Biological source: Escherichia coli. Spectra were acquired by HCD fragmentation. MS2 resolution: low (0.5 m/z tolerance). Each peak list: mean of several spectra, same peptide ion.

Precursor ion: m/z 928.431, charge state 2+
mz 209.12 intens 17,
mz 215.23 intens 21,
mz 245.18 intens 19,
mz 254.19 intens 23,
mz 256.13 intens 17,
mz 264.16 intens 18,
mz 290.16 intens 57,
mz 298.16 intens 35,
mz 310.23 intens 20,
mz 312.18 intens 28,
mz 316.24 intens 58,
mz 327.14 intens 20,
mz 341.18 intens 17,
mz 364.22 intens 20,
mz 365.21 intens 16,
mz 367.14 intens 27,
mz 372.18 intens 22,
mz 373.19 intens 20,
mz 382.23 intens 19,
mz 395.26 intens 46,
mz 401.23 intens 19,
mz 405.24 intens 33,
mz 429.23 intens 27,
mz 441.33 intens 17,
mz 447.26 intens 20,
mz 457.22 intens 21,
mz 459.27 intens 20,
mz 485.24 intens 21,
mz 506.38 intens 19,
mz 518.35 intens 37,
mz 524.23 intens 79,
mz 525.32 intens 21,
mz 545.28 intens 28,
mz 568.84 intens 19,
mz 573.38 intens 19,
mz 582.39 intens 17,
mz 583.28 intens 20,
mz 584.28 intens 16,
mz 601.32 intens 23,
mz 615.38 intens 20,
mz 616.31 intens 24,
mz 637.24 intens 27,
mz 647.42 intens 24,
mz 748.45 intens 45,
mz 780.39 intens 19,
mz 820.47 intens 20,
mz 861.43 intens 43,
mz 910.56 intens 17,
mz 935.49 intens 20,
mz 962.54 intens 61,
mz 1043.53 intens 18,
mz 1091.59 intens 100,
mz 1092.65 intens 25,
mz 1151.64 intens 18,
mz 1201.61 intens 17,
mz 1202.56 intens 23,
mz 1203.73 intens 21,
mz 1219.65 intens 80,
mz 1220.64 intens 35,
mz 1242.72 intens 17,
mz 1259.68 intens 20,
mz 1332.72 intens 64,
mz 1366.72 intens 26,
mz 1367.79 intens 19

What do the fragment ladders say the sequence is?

Neutral precursor mass: 1854.847 Da, from m/z 928.431 at charge 2+.

The y series is read from the C-terminus and starts from water plus a proton (19.018):
y2 290.16: +271.14 = a gap, perhaps D + R
y3 405.24: +115.08 = D
y4 518.35: +113.11 = L/I
y5 647.42: +129.07 = E
y6 748.45: +101.03 = T
y7 861.43: +112.98 = L/I
y8 962.54: +101.11 = T
y9 1091.59: +129.05 = E
y10 1219.65: +128.06 = K/Q
y11 1332.72: +113.07 = L/I
Gap from the last y ion to MH+: 523.13 = an open gap

Stepping through the b ions from the N-terminus, beginning from a proton (1.007):
b2 209.12: +208.11 = a gap, perhaps A + H
b? 395.26: +186.14 = a gap, perhaps W, or A + D, or E + G, or S + V
b? 524.23: +128.97 = E
b? 637.24: +113.01 = L/I

Reading, N- to C-terminus: [208.11 Da][186.14 Da]EL(K/Q)ETLTELD[271.14 Da] (unresolved stretches are given as masses). L stands for leucine or isoleucine, which have the same mass.

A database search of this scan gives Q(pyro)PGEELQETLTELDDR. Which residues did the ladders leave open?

208.11 Da is Q(pyro)P, whose residues add up to 208.085.
186.14 Da is GE, whose residues add up to 186.064.
271.14 Da is DR, whose residues add up to 271.128.
Whole peptide: calculated 1854.848 Da, measured 1854.847.

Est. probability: 99%
Annotation: b(2)+ = 209.12 | y(2)+ = 290.16 | a(4)+ = 367.14 | b(4)+ = 395.26 | y(3)+ = 405.24 | y(4)+ = 518.35 | b(5)+ = 524.23 | b(5)+ 13C = 525.32 | b(6)+ = 637.24 | y(5)+ = 647.42 | y(6)+ = 748.45 | y(7)+ = 861.43 | y(8)+ = 962.54 | y(9)+ = 1091.59 | y(9)+ 13C = 1092.65 | y(10)-H2O+ = 1201.61 | y(10)+ = 1219.65 | y(10)+ 13C = 1220.64 | y(11)+ = 1332.72